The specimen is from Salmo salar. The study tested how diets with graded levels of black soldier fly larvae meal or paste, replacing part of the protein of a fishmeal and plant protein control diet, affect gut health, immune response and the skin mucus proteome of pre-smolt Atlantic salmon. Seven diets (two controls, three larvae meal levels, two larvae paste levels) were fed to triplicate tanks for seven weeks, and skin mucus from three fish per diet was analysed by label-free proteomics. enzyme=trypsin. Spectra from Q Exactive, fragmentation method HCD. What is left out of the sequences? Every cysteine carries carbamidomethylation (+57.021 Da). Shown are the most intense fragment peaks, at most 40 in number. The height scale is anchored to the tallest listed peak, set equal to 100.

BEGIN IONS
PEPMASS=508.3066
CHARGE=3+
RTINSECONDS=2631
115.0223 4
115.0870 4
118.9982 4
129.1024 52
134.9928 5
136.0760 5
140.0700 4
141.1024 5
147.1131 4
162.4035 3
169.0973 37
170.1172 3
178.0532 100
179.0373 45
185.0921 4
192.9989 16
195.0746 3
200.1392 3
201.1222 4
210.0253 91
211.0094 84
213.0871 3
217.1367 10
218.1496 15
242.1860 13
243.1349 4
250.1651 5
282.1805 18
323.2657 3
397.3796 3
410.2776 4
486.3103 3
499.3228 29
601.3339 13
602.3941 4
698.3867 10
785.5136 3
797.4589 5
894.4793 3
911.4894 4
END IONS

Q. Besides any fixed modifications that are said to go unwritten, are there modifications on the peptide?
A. Negative.

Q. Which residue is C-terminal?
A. A = alanine.

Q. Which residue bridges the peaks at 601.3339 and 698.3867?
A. It works out to 97.0528, which fits proline (P) (residue mass 97.0528).

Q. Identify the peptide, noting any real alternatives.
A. MLKLDPVNIPALKA - 99%

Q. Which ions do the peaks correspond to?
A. 218.1496 y2, 499.3228 y5, 250.1651 y5++, 486.3103 b4, 601.3339 b5, 698.3867 b6, 797.4589 b7, 200.1392 y2-H2O, 201.1222 y2-NH3, 894.4793 b8-NH3, 217.1367 a2

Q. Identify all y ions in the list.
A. y2 and y5.

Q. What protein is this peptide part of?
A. Copine-3 (cpne1, A0A1S3L8E0), residues 521 to 534.

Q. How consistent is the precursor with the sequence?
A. Computed m/z 508.3057, giving +1.8 ppm error.